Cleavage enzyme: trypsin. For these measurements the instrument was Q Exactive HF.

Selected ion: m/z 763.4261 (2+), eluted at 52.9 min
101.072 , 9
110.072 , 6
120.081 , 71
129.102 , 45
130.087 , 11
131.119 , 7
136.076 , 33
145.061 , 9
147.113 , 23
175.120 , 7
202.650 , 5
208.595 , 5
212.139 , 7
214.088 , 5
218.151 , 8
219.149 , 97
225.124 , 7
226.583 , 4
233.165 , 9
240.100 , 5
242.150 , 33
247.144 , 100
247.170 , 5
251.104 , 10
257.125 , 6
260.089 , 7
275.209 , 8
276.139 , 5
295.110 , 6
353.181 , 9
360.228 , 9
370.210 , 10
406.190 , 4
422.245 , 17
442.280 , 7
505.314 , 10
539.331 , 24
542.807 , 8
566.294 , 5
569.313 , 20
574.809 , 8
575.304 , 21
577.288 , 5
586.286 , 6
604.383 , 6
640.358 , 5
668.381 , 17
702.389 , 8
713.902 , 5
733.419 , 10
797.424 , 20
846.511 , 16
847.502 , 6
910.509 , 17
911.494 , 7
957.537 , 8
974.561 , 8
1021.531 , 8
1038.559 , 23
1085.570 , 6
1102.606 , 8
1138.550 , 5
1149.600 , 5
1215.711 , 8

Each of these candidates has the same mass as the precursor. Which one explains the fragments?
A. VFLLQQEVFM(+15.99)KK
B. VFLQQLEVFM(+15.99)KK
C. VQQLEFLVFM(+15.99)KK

Final answer: B, VFLQQLEVFM(+15.99)KK. Matches among the b and y ions: 11 for A, 13 for B and 7 for C.

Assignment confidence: 99%
Peak assignments:
247.144,b2
219.149,a2
120.081,imm. F
129.102,y1-H2O
242.150,internal LQ
147.113,y1
1038.559,y8
575.304,y9-NH3++
797.424,y6
569.313,y4
910.509,y7
422.245,y3
668.381,y5
846.511,y7-CH4SO
130.087,y1-NH3
505.314,y4-CH4SO
370.210,internal LQQ
101.072,imm. Q
360.228,b3
1215.711,y10-CH4SO
957.537,b8
574.809,y9-H2O++
1021.531,y8-NH3
275.209,y2
295.110,internal FM(+15.99)
604.383,y5-CH4SO
257.125,internal QQ
1149.600,y9-NH3
640.358,y10++
713.902,y11++
276.139,internal M(+15.99)K